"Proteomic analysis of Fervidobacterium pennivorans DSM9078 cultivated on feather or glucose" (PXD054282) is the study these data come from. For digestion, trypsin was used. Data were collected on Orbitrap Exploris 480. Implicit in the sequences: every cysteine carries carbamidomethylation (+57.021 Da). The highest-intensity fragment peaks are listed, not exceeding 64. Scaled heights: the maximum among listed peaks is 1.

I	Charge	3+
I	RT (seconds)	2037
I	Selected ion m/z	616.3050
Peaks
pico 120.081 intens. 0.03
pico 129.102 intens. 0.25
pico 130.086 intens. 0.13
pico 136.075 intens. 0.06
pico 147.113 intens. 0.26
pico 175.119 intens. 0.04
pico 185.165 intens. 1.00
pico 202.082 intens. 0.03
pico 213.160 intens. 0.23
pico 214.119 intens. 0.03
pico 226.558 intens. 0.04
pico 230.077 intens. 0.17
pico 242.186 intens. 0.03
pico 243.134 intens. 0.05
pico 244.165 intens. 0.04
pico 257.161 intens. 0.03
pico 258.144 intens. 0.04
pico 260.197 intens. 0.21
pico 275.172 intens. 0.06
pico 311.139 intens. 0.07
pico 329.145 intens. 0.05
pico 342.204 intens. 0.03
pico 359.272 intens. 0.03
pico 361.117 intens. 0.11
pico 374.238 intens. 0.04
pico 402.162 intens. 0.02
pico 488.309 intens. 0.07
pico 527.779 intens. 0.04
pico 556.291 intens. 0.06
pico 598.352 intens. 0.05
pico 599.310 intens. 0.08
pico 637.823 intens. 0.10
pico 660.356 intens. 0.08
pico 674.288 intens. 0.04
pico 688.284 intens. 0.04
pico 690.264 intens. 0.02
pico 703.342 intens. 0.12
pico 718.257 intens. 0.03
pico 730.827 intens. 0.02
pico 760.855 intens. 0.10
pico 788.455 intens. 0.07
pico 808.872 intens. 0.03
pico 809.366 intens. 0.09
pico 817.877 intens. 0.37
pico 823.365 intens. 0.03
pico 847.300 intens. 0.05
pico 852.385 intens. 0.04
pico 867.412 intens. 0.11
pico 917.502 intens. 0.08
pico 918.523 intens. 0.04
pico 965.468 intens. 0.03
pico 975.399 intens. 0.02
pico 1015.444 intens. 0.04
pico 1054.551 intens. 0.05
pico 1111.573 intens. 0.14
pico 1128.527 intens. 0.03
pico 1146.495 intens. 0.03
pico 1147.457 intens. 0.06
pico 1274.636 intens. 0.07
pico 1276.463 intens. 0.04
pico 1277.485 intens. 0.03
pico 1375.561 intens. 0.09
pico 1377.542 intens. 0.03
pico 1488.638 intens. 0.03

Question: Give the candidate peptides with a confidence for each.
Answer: LVNDMYGHEKGDEVLK [0.99]

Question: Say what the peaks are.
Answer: 129.10 (y(1)-H2O) | 130.09 (y(1)-NH3) | 136.08 (immonium Y) | 147.11 (y(1)) | 185.17 (a(2)) | 202.08 (internal ND-CO) | 213.16 (b(2)) | 214.12 (internal VN) | 230.08 (internal ND) | 242.19 (y(2)-H2O) | 258.14 (internal EK) | 260.20 (y(2)) | 329.15 (internal VND) | 342.20 (internal EVL) | 361.12 (internal NDM) | 488.31 (y(4)) | 527.78 (y(9)++) | 556.29 (y(10)++) | 637.82 (y(11)++) | 660.36 (y(6)) | 703.34 (y(12)++) | 760.86 (y(13)++) | 788.46 (y(7)) | 808.87 (y(14)-H2O++) | 809.37 (y(14)-NH3++) | 817.88 (y(14)++) | 867.41 (y(15)++) | 917.50 (y(8)) | 1054.55 (y(9)) | 1111.57 (y(10)) | 1274.64 (y(11)) | 1488.64 (b(13))

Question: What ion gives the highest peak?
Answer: At m/z 185.165: a(2), corresponding to the first 2 residues (LV), charge 1+, minus CO.

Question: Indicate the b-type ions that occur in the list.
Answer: b2 and b13.